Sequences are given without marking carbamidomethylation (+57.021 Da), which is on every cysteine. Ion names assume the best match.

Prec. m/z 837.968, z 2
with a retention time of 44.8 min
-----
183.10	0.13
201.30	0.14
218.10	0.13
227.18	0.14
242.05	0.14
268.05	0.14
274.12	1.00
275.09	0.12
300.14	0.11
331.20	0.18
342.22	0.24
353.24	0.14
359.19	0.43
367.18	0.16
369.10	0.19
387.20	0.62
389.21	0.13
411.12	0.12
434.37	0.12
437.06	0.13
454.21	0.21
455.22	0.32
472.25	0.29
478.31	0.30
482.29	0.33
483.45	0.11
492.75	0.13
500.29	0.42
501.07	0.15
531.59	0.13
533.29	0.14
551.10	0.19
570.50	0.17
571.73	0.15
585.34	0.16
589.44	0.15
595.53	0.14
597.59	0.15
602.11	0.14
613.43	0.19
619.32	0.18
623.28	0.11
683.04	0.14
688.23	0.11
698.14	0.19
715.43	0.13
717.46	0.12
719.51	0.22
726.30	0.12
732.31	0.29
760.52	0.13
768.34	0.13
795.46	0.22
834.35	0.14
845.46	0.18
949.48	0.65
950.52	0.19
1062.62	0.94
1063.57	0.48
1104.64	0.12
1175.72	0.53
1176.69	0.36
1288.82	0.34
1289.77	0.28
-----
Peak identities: 218.10 = y2 | 274.12 = b3 | 331.20 = y3 | 359.19 = a4 | 387.20 = b4 | 472.25 = a5 | 478.31 = y4 | 482.29 = b5-H2O | 483.45 = b5-H2O M+1 | 500.29 = b5 | 585.34 = a6 | 613.43 = b6 | 719.51 = y6 | 834.35 = y7 | 949.48 = y8 | 950.52 = y8 M+1 | 1062.62 = y9 | 1063.57 = y9 M+1 | 1175.72 = y10 | 1176.69 = y10 M+1 | 1288.82 = y11 | 1289.77 = y11 M+1
Assignment: SADILLIDDIQFLAK, probability 99%
Mods: none | Intensity explained: 56% | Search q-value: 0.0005

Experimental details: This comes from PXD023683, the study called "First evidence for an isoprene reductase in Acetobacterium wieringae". Experimental condition: organism: enrichment culture (Acetobacterium wieringae and Comamonas sp.); material: cells; medium: H2/bicarbonate minimal medium; treatment: isoprene; time: 10 days. Digestion of the proteins employed trypsin. Peptides were fragmented with HCD and the spectra were recorded on Orbitrap Fusion Lumos. The fragment scans are low resolution (about ±0.5 m/z).